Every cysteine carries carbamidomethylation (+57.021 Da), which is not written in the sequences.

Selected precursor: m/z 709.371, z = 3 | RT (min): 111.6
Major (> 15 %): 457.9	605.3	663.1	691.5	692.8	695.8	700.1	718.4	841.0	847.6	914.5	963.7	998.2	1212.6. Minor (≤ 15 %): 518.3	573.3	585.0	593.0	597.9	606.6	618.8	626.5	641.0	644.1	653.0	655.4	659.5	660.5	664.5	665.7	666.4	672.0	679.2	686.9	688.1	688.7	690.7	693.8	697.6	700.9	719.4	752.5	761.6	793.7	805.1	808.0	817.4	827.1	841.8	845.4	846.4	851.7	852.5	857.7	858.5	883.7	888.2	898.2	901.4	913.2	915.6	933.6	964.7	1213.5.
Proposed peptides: {"TVTMPHIDGM(ox)LPVISTREL": "80%", "TVTM(ox)PHIDGMLPVISTREL": "20%"}
Protein match: FRAS1-related extracellular matrix protein 2 (FREM2, Q5SZK8); Protein's organism: Homo sapiens; Measured neutral mass: 2125.091 Da
Identified fragments under the best match: [(963.7, "y17^2+"), (457.9, "y8^2+"), (914.5, "y8"), (695.8, "b13-18^2+"), (718.4, "y6"), (605.3, "y5"), (998.2, "b18^2+"), (1212.6, "b11"), (847.6, "y15^2+"), (933.6, "b17^2+"), (597.9, "b11-18^2+"), (761.6, "b14^2+"), (752.5, "b14-18^2+ or a7"), (915.6, "y8 13C"), (655.4, "b12^2+"), (1213.5, "b11 13C"), (913.2, "y16^2+"), (719.4, "y6 13C"), (805.1, "b15^2+"), (817.4, "y7"), (518.3, "y4")]

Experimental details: The sample comes from Homo sapiens. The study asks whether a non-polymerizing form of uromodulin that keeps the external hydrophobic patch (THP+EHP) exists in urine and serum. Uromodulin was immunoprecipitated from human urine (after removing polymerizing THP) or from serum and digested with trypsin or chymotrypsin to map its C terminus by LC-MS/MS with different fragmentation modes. Protein digestion was performed with chymotrypsin. Fragmentation method: CID. Fragment tolerance: 0.5 m/z.